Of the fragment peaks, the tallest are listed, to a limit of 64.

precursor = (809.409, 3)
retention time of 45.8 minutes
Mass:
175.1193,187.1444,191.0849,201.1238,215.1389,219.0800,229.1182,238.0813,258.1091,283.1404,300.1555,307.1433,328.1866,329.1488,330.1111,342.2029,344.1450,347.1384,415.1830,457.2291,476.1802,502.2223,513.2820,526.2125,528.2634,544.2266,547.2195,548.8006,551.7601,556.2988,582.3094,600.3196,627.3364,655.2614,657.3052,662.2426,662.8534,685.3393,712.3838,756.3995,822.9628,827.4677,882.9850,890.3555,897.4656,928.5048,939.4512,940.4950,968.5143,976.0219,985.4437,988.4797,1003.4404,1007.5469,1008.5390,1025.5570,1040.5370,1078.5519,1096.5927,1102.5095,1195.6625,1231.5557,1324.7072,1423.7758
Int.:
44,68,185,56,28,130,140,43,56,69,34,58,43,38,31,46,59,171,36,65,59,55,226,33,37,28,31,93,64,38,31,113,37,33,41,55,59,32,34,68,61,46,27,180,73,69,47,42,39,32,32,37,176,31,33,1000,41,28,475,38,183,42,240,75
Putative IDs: {"M[Oxidation]AQEADLDLVEVAPTARPPVC[Carbamidomethyl]K": "99%"}
Chemical formula: C103H172N28O35S2 | Theoretical neutral mass: 2425.1981 Da | Share of listed intensity explained: 81% | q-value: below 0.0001 | Protein match: Translation initiation factor IF-3 (infC, Q0RF98) | Protein positions: 1-22 | Organism: Frankia alni | Order taken from the database: M1-A2, L7-D8, T15-R17, P18-V20, C21-K22
Matched peaks:
* 1025.5570 = y9
* 1096.5927 = y10
* 1324.7072 = y12
* 513.2820 = y9^2+
* 191.0849 = a2
* 1195.6625 = y11
* 890.3555 = b8
* 1003.4404 = b9
* 347.1384 = b3
* 229.1182 = DL internal
* 219.0800 = b2
* 600.3196 = y5
* 548.8006 = y10^2+
* 1423.7758 = y13
* 283.1404 = b3-64
* 928.5048 = y8
* 457.2291 = DLDL internal
* 476.1802 = b4
* 662.8534 = y12^2+
* 344.1450 = DLD internal
* 307.1433 = y2
* 258.1091 = QE internal
* 201.1238 = DL-28 internal
* 662.2426 = b6
* 342.2029 = LDL internal
* 328.1866 = DLV internal
* 1231.5557 = b11
* 940.4950 = y17^2+
* 1040.5370 = y19^2+
* 1102.5095 = b10
* 415.1830 = ADLD internal
* 712.3838 = y13^2+
* 300.1555 = ADL internal
* 1008.5390 = y9-17
* 976.0219 = y18^2+
* 547.2195 = b5
* 330.1111 = b3-17
* 1007.5469 = y9-18
* 882.9850 = y16^2+

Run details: The material is from Frankia alni ACN14a. The sample: strain: ACN14a. Proteolytic enzyme: trypsin. These spectra were measured on Q Exactive.